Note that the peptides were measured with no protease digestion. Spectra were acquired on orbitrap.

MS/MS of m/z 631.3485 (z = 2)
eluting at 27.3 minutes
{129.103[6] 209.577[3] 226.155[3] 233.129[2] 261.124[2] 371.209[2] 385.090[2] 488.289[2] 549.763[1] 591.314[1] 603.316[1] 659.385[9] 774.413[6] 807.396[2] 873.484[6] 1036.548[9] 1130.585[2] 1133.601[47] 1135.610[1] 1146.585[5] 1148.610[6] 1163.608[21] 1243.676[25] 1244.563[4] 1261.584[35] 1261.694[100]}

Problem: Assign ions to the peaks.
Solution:
659.385,y6
774.413,y7
873.484,y8
1036.548,y9
1133.601,y10
226.155,b2
488.289,b4
603.316,b5
371.209,b3-H2O
1261.694,p

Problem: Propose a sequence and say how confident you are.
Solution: KPYVDGKGREL
Estimated confidence: firm